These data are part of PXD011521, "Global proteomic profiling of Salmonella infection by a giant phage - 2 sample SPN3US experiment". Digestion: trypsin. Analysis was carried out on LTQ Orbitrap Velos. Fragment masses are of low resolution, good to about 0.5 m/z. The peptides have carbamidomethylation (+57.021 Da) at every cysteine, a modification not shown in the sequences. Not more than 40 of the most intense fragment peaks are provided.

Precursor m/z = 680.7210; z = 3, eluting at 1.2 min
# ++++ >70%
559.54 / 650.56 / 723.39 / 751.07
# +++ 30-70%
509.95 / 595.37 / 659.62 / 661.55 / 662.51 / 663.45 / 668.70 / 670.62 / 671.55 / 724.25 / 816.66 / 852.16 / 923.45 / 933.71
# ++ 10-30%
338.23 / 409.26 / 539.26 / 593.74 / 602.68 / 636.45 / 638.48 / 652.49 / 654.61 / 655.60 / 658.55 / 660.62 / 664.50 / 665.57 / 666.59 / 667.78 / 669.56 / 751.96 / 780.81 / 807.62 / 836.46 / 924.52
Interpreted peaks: 338.23 (y2); 409.26 (y3); 509.95 (b10^2+); 559.54 (b11^2+); 595.37 (y5); 654.61 (y12^2+); 659.62 (b13^2+); 723.39 (y6); 724.25 (y6 M+1); 780.81 (b15^2+); 807.62 (b16-H2O^2+); 816.66 (b16^2+); 836.46 (y7); 852.16 (b17^2+); 923.45 (y8); 924.52 (y8 M+1); 933.71 (b18^2+)
Sequence: LPVRPAVTALVSIQDAAYR (confident, 99%)
Modified residues: none | Calculated mass: 2039.1528 Da | Matched intensity: 47% | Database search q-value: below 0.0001